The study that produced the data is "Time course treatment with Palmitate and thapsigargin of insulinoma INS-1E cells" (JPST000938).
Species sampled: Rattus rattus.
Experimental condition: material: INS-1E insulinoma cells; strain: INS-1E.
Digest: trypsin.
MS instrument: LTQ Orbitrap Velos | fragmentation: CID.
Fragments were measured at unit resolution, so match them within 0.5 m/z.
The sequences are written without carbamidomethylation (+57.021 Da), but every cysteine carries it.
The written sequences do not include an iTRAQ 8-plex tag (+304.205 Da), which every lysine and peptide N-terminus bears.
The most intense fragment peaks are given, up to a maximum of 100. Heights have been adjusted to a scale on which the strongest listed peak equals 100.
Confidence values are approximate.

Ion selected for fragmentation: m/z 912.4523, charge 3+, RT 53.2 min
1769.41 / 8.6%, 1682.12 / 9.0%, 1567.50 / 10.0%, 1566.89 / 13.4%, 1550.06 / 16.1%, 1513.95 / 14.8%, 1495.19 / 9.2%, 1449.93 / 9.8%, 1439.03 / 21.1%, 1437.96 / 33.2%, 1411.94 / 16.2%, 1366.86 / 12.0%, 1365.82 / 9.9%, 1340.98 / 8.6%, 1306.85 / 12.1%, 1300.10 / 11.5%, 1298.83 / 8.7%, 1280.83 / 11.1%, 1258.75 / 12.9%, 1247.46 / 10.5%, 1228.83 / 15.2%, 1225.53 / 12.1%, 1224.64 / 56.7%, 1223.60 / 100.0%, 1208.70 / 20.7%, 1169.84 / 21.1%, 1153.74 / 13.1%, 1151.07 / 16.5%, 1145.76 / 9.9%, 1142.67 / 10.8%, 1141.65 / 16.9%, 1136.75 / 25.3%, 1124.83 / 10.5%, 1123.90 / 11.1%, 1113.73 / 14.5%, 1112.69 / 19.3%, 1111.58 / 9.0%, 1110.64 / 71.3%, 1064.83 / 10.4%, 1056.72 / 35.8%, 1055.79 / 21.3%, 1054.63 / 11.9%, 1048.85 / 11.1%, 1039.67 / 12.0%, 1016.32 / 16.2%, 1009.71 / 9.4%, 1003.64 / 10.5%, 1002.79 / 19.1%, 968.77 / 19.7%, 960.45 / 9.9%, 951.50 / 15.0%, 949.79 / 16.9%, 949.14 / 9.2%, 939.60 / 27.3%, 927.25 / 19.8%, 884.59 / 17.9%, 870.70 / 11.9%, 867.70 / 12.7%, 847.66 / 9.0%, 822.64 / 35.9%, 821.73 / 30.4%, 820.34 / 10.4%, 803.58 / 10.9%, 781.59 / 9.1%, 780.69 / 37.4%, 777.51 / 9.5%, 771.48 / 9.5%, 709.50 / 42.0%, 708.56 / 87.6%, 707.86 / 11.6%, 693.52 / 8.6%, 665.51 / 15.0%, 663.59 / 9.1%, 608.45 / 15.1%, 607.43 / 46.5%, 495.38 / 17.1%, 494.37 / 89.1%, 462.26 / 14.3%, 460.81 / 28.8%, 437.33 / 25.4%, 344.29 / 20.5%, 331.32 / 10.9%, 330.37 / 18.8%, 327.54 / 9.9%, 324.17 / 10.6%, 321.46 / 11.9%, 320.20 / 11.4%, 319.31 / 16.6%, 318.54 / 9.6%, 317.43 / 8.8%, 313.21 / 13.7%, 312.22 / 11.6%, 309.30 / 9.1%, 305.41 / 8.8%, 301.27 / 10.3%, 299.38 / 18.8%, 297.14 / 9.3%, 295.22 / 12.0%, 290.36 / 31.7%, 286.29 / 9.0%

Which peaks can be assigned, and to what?
y2 290.36; y3 437.33; y4 494.37; y5 607.43; y6 708.56; y7 821.73; y8 968.77; y9 1055.79; y10 1169.84; y11 1298.83; y12 1411.94; b3 665.51; b4 780.69; b5 867.70; b7 1039.67; b8 1110.64; b11 1437.96; b12 1566.89; b14++ 884.59; y7-H2O 803.58; b10-H2O 1306.85; b9 or b20++ 1223.60; y4 iso1 495.38; y5 iso1 608.45; y6 iso1 709.50; b4 iso1 781.59; b8 iso1 1111.58; b11 iso1 1439.03

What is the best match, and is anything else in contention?
NM(ox)VDSGDAITIENSFLTLGFDR
Confidence: 0.99